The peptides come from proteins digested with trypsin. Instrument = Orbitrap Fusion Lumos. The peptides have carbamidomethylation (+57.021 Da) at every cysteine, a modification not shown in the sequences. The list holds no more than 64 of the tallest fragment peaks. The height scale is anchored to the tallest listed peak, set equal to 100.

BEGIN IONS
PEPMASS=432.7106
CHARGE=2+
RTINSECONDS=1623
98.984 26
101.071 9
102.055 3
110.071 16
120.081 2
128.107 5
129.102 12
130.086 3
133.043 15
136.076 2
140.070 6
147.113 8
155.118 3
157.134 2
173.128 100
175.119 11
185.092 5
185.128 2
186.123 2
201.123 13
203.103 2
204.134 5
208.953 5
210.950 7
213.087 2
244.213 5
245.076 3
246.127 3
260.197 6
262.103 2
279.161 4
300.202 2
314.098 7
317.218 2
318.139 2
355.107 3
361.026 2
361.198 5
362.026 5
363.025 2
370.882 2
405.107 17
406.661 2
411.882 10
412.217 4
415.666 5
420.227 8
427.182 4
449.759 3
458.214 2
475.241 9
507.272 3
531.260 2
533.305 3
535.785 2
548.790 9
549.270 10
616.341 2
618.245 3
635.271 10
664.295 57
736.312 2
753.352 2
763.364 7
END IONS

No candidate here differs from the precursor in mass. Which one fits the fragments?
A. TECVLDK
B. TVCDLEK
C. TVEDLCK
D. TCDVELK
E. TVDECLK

TVDECLK, listed as E. The counts of b and y ions that match are 2 for A, 4 for B, 5 for C, 3 for D and 7 for E.

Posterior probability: 99%
Explained peaks: 147.113 -> y1, 260.197 -> y2, 420.227 -> y3, 549.270 -> y4, 664.295 -> y5, 763.364 -> y6, 201.123 -> b2, 129.102 -> y1-H2O, 130.086 -> y1-NH3, 531.260 -> y4-H2O, 427.182 -> b4-H2O, 173.128 -> a2, 245.076 -> internal DE, 405.107 -> internal DEC, 102.055 -> immonium E, 133.043 -> immonium C(cam)